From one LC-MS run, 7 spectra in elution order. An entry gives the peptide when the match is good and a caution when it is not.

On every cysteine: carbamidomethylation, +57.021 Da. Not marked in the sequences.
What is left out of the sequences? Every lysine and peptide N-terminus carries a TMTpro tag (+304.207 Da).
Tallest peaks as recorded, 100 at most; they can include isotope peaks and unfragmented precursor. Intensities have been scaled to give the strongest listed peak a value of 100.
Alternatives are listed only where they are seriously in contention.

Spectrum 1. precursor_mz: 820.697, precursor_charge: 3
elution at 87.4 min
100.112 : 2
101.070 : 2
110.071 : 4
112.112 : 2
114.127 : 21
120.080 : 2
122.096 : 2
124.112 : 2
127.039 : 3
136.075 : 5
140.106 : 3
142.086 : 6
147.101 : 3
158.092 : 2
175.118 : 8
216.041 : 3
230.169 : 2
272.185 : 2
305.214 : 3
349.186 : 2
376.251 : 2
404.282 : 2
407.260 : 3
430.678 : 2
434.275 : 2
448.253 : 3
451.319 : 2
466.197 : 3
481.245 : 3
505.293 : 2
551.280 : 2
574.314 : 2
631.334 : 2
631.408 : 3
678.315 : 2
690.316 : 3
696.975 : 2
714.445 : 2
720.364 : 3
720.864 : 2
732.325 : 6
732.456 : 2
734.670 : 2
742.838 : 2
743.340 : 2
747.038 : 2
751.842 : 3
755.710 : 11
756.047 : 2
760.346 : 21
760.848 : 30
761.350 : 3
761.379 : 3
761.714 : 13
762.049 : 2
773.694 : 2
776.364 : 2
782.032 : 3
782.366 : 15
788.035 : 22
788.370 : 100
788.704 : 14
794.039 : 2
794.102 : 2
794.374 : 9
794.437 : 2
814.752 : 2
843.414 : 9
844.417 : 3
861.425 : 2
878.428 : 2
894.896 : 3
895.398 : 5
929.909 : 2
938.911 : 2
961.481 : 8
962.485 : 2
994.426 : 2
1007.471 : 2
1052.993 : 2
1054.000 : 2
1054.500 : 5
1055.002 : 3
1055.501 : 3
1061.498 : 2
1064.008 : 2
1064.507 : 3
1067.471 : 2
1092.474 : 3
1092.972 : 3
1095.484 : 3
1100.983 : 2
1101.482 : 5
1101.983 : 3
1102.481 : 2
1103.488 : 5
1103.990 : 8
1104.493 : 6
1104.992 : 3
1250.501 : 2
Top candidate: AES(ph)GPDLRY(ph)EVTSGGGGTSR - very strong
Chemical formula: C89[13C]7H157N27[15N]2O42P2 | Theoretical neutral mass: 2459.0692 Da
Assigned peaks:
mz,ion
136.075,immonium Y
158.092,y1-NH3
175.118,y1
216.041,immonium Y(ph)
305.214,intact tag
376.251,b1
505.293,b2
574.314,b3-H3PO4
631.334,b4-H3PO4
678.315,y8
742.838,b10-H3PO4^2+
743.340,b10-H3PO4^2+ 13C
760.346,y14^2+
760.848,y14^2+ 13C
761.350,y14^2+ 13C2
788.035,prec-H3PO4^3+
843.414,b6-H3PO4
844.417,b6-H3PO4 13C
878.428,y10
894.896,y17^2+
895.398,y17^2+ 13C
1007.471,y11
1250.501,y12

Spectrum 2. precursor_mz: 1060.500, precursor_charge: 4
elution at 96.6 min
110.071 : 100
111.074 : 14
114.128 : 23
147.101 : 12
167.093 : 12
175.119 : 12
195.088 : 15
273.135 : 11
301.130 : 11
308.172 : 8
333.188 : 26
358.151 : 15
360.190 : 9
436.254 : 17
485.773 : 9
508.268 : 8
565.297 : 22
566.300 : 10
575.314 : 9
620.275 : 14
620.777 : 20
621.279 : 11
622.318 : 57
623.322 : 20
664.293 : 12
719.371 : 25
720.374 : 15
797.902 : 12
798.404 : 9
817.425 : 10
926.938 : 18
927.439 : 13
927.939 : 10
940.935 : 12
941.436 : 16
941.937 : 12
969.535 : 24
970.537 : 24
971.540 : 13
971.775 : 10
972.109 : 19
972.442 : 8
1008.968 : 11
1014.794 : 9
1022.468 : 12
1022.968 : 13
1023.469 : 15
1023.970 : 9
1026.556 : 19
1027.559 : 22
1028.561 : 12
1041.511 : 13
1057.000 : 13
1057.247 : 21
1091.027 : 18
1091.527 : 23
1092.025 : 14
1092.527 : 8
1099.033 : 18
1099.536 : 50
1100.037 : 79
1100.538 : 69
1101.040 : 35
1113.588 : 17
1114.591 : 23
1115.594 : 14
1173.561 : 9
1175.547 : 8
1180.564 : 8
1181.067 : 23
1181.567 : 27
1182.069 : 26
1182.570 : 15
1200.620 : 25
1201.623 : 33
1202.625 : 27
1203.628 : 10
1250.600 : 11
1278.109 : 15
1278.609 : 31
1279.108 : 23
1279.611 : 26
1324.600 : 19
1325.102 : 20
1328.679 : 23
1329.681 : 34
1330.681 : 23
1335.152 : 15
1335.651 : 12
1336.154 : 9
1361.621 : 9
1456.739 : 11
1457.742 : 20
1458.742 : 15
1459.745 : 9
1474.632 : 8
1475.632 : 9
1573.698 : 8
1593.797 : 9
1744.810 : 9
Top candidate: MEGPPPTY(ph)SEVIGHYPGSSFQHQQSSGPPSLLEGTR - weak; MEGPPPTYS(ph)EVIGHYPGSSFQHQQSSGPPSLLEGTR - very weak; MEGPPPT(ph)YSEVIGHYPGSSFQHQQSSGPPSLLEGTR - very weak; MEGPPPTYSEVIGHY(ph)PGSSFQHQQSSGPPSLLEGTR - very weak
Assigned peaks for the leading candidate:
mz,ion
110.071,immonium H
111.074,immonium H 13C
175.119,y1
308.172,internal IGH
333.188,y3
358.151,internal GHY
436.254,b1
565.297,b2
566.300,b2 13C
575.314,y5
622.318,b3
623.322,b3 13C
719.371,b4
720.374,b4 13C
969.535,y9
970.537,y9 13C
971.540,y9 13C2
1026.556,y10
1027.559,y10 13C
1028.561,y10 13C2
1041.511,y20-H2O^2+
1099.033,y21^2+
1113.588,y11
1114.591,y11 13C
1115.594,y11 13C2
1180.564,y22^2+
1181.067,y22^2+ 13C
1181.567,y22^2+ 13C2
1182.069,y22^2+ 13C3
1200.620,y12
1201.623,y12 13C
1202.625,y12 13C2
1203.628,y12 13C3
1328.679,y13
1329.681,y13 13C
1330.681,y13 13C2
1456.739,y14
1593.797,y15

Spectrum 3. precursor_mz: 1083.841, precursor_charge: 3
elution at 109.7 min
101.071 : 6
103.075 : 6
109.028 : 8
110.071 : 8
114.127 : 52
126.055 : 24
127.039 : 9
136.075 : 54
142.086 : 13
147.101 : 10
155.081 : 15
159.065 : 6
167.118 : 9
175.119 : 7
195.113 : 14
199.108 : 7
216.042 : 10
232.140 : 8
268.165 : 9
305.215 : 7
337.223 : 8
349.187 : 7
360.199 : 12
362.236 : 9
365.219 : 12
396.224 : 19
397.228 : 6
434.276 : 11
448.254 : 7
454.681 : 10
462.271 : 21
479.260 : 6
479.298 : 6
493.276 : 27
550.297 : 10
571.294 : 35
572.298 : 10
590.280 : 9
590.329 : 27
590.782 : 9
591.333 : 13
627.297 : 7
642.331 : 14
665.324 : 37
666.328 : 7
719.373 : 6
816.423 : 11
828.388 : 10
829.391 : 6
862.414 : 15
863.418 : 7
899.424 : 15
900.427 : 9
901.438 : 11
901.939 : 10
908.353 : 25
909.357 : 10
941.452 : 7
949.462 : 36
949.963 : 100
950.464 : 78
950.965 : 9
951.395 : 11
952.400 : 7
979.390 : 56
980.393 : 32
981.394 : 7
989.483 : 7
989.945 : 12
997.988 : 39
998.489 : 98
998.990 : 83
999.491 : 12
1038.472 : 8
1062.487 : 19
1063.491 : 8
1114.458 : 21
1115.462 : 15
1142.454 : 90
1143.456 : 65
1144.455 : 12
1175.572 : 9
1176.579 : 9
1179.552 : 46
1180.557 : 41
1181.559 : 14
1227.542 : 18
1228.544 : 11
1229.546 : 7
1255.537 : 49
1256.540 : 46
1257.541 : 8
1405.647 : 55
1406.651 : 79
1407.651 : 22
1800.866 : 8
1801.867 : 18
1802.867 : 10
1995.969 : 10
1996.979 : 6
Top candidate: GGMDY(ph)AYIPPPGLQPEPGYGYAPNQGR - very strong
Chemical formula: C138[13C]7H211N34[15N]2O45PS | Theoretical neutral mass: 3248.4963 Da
Assigned peaks:
mz,ion
101.071,immonium Q
136.075,immonium Y
155.081,internal PG
167.118,internal PP-CO
175.119,y1
195.113,internal PP
216.042,immonium Y(ph)
232.140,y2
268.165,internal PGL
305.215,intact tag
349.187,internal PPPG
360.199,y3
362.236,b1
365.219,internal PPGL
396.224,internal PGLQ
397.228,internal PGLQ 13C
462.271,internal PPPGL
493.276,internal PPGLQ
550.297,b3
571.294,y5
572.298,y5 13C
590.280,y11^2+
590.329,internal PPPGLQ
590.782,y11^2+ 13C
591.333,internal PPPGLQ 13C
642.331,y6
665.324,b4
666.328,b4 13C
862.414,y8
863.418,y8 13C
908.353,b5
909.357,b5 13C
949.462,y18^2+
951.395,a6
952.400,a6 13C
979.390,b6
980.393,b6 13C
981.394,b6 13C2
989.483,y19-NH3^2+
997.988,y19^2+
1114.458,a7
1115.462,a7 13C
1142.454,b7
1143.456,b7 13C
1144.455,b7 13C2
1179.552,y11
1180.557,y11 13C
1181.559,y11 13C2
1227.542,a8
1228.544,a8 13C
1229.546,a8 13C2
1255.537,b8
1256.540,b8 13C
1257.541,b8 13C2
1405.647,y13
1406.651,y13 13C
1407.651,y13 13C2
1800.866,y17

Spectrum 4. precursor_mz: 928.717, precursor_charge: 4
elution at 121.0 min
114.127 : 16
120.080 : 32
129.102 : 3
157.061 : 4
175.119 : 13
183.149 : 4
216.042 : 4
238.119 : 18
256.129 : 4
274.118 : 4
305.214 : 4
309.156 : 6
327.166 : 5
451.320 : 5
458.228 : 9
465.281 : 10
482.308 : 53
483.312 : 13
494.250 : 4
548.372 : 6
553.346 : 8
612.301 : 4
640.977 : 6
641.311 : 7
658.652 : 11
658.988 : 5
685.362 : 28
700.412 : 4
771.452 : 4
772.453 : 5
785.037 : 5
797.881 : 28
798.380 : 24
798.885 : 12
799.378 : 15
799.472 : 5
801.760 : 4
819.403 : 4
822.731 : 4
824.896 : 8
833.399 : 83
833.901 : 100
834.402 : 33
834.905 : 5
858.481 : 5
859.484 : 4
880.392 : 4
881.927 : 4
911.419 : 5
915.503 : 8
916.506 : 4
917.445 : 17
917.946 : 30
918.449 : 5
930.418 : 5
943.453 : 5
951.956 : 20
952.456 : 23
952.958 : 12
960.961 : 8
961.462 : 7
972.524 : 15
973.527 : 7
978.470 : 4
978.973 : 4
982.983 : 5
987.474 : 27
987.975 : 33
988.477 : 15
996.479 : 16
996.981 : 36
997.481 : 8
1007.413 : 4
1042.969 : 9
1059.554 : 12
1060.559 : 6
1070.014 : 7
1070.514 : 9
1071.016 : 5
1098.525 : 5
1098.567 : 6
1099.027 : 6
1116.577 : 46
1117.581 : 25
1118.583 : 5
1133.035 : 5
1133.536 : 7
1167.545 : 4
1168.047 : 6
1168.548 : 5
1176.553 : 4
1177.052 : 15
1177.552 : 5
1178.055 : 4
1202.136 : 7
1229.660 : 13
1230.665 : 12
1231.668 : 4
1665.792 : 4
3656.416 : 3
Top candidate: GPSPRPPATAY(ph)DAPASAFGSSLLGSGGSAFAPPLR - very strong
Chemical formula: C157[13C]7H253N42[15N]2O52P | Theoretical neutral mass: 3710.8419 Da
Assigned peaks:
mz,ion
120.080,immonium F
175.119,y1
216.042,immonium Y(ph)
238.119,internal PAS-H2O
256.129,internal PAS
305.214,intact tag
327.166,internal APAS
465.281,y4-NH3
482.308,y4
483.312,y4 13C
553.346,y5
700.412,y6
771.452,y7
797.881,b12^2+
798.380,b12^2+ 13C
798.885,b12^2+ 13C2
799.472,b5
833.399,b13^2+
833.901,b13^2+ 13C
834.402,b13^2+ 13C2
834.905,b13^2+ 13C3
858.481,y8
859.484,y8 13C
881.927,b14^2+
915.503,y9
916.506,y9 13C
917.445,b15^2+
917.946,b15^2+ 13C
918.449,b15^2+ 13C2
951.956,b16-H2O^2+
952.456,b16-H2O^2+ 13C
952.958,b16-H2O^2+ 13C2
960.961,b16^2+
961.462,b16^2+ 13C
972.524,y10
973.527,y10 13C
987.474,b17-H2O^2+
987.975,b17-H2O^2+ 13C
988.477,b17-H2O^2+ 13C2
996.479,b17^2+
996.981,b17^2+ 13C
997.481,b17^2+ 13C2
1059.554,y11
1060.559,y11 13C
1070.014,b18^2+
1070.514,b18^2+ 13C
1071.016,b18^2+ 13C2
1098.525,b19^2+
1098.567,y12-H2O
1099.027,b19^2+ 13C
1116.577,y12
1117.581,y12 13C
1118.583,y12 13C2
1133.035,b20-H2O^2+
1133.536,b20-H2O^2+ 13C
1176.553,b21-H2O^2+
1177.052,b21-NH3^2+
1177.552,b21-NH3^2+ 13C
1178.055,b21-NH3^2+ 13C2
1229.660,y13
1230.665,y13 13C
1231.668,y13 13C2
1665.792,b13

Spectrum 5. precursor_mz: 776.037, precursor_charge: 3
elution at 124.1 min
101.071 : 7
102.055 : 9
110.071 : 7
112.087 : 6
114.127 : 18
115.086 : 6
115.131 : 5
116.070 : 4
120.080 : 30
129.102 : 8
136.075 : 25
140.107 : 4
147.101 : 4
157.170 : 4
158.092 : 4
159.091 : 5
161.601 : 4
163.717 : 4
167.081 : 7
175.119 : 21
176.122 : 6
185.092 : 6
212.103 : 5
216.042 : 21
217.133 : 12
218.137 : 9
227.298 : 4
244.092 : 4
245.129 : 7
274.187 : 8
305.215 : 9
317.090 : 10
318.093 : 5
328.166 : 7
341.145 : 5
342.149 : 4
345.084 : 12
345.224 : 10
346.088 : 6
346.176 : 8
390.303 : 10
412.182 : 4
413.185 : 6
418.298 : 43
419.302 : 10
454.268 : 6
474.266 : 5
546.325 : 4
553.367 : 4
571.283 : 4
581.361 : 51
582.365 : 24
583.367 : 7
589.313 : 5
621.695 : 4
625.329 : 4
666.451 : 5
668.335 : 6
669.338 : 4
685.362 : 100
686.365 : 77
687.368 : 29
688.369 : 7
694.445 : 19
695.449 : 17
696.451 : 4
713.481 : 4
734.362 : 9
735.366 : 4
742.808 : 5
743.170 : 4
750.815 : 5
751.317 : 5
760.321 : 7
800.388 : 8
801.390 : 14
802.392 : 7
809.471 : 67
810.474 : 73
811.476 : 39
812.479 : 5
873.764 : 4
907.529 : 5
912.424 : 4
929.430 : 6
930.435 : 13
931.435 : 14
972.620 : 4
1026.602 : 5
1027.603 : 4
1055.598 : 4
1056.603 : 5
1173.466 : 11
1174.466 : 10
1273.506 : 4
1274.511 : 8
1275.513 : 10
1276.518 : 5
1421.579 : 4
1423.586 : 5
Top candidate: IYIDPFTY(ph)EDPNEAVR - strong
Chemical formula: C97[13C]7H154N21[15N]2O35P | Theoretical neutral mass: 2325.0891 Da
Assigned peaks:
mz,ion
102.055,immonium E
112.087,immonium R-NH3
120.080,immonium F
136.075,immonium Y
158.092,y1-NH3
175.119,y1
176.122,y1 13C
212.103,internal PN
216.042,immonium Y(ph)
217.133,internal PF-CO
244.092,internal NE
245.129,internal PF
274.187,y2
305.215,intact tag
317.090,internal TY(ph)-CO
328.166,internal PFT-H2O
341.145,internal PNE
345.084,internal TY(ph)
345.224,y3
346.088,internal TY(ph) 13C
346.176,internal PFT
390.303,a1
412.182,internal PNEA
418.298,b1
419.302,b1 13C
474.266,y4
553.367,a2
571.283,y5-NH3
581.361,b2
582.365,b2 13C
583.367,b2 13C2
666.451,a3
668.335,y6-NH3
669.338,y6-NH3 13C
685.362,y6
686.365,y6 13C
687.368,y6 13C2
688.369,y6 13C3
694.445,b3
695.449,b3 13C
696.451,b3 13C2
800.388,y7
809.471,b4
929.430,y8
1273.506,y10

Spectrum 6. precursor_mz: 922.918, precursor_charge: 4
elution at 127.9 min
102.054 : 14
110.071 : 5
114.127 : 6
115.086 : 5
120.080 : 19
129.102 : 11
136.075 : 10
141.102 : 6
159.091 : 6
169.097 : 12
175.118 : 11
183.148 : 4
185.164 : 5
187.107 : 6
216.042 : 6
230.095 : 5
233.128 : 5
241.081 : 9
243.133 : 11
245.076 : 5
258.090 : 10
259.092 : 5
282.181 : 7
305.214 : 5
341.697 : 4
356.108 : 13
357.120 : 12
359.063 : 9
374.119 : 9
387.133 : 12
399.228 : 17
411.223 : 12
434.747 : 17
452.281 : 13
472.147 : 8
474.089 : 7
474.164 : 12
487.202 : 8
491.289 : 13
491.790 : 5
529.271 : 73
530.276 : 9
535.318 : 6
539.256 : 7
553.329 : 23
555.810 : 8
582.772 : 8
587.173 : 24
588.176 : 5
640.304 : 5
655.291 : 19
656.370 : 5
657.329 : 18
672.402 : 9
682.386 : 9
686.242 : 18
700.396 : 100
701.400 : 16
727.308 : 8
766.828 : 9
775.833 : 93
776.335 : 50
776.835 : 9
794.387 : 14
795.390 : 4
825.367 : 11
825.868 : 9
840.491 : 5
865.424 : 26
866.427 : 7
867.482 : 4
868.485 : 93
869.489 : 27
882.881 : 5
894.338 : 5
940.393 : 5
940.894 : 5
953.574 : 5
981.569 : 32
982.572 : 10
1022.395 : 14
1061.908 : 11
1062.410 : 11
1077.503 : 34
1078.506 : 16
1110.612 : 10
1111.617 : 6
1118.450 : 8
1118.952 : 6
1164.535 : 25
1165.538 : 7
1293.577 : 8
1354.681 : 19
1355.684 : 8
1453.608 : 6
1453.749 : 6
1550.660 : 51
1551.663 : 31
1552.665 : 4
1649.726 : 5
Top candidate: FTFPALEEDVIY(ph)DDVPCESPDAHQPGAER - very strong
Chemical formula: C153[13C]7H236N37[15N]2O57PS | Theoretical neutral mass: 3687.6401 Da
Assigned peaks:
mz,ion
102.054,immonium E
110.071,immonium H
120.080,immonium F
136.075,immonium Y
141.102,internal PA-CO
169.097,internal PA
175.118,y1
216.042,immonium Y(ph)
230.095,internal PC-CO
241.081,internal EE-H2O
243.133,internal LE
245.076,internal ED
258.090,internal PC
259.092,internal EE
282.181,internal PAL
305.214,intact tag
356.108,internal EED-H2O
357.120,internal IY(ph)
359.063,internal Y(ph)D
374.119,internal EED
387.133,internal PCE
411.223,internal PALE
452.281,b1
472.147,internal IY(ph)D
474.089,internal Y(ph)DD
474.164,internal PCES
487.202,internal LEED
529.271,y5
530.276,y5 13C
535.318,b2-H2O
539.256,y10^2+
553.329,b2
582.772,y11^2+
587.173,internal IY(ph)DD
588.176,internal IY(ph)DD 13C
640.304,y6-NH3
655.291,internal PALEED
657.329,y6
672.402,a3
682.386,b3-H2O
686.242,internal PCESPD
700.396,b3
701.400,b3 13C
727.308,y13^2+
766.828,y14-H2O^2+
775.833,y14^2+
776.335,y14^2+ 13C
776.835,y14^2+ 13C2
794.387,y7
795.390,y7 13C
825.367,y15^2+
825.868,y15^2+ 13C
840.491,a5
865.424,y8
866.427,y8 13C
868.485,b5
869.489,b5 13C
882.881,y16^2+
940.393,y17^2+
940.894,y17^2+ 13C
953.574,a6
981.569,b6
982.572,b6 13C
1061.908,y18^2+
1062.410,y18^2+ 13C
1077.503,y10
1078.506,y10 13C
1110.612,b7
1111.617,b7 13C
1118.450,y19^2+
1118.952,y19^2+ 13C
1164.535,y11
1165.538,y11 13C
1293.577,y12
1354.681,b9
1355.684,b9 13C
1453.608,y13
1453.749,b10
1550.660,y14
1551.663,y14 13C
1552.665,y14 13C2
1649.726,y15

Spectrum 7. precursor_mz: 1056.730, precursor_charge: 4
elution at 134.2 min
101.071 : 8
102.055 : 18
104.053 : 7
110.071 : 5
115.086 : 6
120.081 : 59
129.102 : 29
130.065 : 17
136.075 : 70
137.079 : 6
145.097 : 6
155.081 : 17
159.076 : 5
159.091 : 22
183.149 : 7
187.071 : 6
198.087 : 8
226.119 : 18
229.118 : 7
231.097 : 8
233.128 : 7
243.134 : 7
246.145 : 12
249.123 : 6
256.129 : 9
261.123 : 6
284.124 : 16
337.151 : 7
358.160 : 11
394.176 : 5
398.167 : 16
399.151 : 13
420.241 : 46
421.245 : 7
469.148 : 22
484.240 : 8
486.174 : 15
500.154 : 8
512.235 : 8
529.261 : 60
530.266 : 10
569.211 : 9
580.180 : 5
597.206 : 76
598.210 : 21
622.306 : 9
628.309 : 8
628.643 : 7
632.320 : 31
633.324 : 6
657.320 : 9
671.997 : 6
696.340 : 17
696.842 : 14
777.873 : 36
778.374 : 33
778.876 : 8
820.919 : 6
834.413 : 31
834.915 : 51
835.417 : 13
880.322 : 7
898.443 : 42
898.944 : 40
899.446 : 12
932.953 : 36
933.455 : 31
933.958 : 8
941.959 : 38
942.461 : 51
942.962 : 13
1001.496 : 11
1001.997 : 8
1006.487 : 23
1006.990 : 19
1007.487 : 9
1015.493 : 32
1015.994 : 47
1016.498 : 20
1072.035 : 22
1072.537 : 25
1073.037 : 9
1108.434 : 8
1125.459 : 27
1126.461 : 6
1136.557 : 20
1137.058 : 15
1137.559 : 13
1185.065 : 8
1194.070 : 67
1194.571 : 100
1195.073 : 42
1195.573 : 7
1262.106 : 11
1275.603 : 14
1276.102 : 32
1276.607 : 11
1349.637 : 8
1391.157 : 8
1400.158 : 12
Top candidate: DPDERPTFEYIQSFLEDYFTATEPQY(ph)QPGENL - very strong
Chemical formula: C182[13C]7H269N40[15N]2O66P | Theoretical neutral mass: 4222.8897 Da
Assigned peaks:
mz,ion
101.071,immonium Q
102.055,immonium E
120.081,immonium F
136.075,immonium Y
137.079,immonium Y 13C
155.081,internal PG
159.076,internal GE-CO
187.071,internal GE
226.119,internal PQ
229.118,y2-NH3
231.097,internal TE
243.134,internal LE
246.145,y2
249.123,internal TF
284.124,internal PGE
358.160,y3-NH3
398.167,internal PGEN
420.241,b1
421.245,b1 13C
469.148,internal PQY(ph)
500.154,internal QY(ph)Q
512.235,y5-NH3
529.261,y5
530.266,y5 13C
597.206,internal PQY(ph)Q
598.210,internal PQY(ph)Q 13C
632.320,b3
633.324,b3 13C
657.320,y6
696.340,b9^2+
696.842,b9^2+ 13C
777.873,b10^2+
778.374,b10^2+ 13C
778.876,b10^2+ 13C2
834.413,b11^2+
834.915,b11^2+ 13C
835.417,b11^2+ 13C2
898.443,b12^2+
898.944,b12^2+ 13C
899.446,b12^2+ 13C2
932.953,b13-H2O^2+
933.455,b13-H2O^2+ 13C
933.958,b13-H2O^2+ 13C2
941.959,b13^2+
942.461,b13^2+ 13C
942.962,b13^2+ 13C2
1006.487,b14-H2O^2+
1006.990,b14-H2O^2+ 13C
1007.487,b14-H2O^2+ 13C2
1015.493,b14^2+
1015.994,b14^2+ 13C
1016.498,b14^2+ 13C2
1072.035,b15^2+
1072.537,b15^2+ 13C
1073.037,b15^2+ 13C2
1108.434,y9-NH3
1125.459,y9
1126.461,y9 13C
1136.557,b16^2+
1137.058,b16^2+ 13C
1137.559,b16^2+ 13C2
1185.065,b17-H2O^2+
1194.070,b17^2+
1194.571,b17^2+ 13C
1195.073,b17^2+ 13C2
1195.573,b17^2+ 13C3
1275.603,b18^2+
1276.102,b18^2+ 13C
1276.607,b18^2+ 13C2
1391.157,b20-NH3^2+

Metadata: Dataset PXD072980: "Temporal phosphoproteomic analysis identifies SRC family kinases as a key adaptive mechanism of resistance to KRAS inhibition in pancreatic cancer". The sample is from Homo sapiens. Sample details: strain: Panc 04.03; material: pancreatic cancer cells. The digesting enzyme was trypsin. Precursors were fragmented using HCD; instrument: Orbitrap Exploris 480.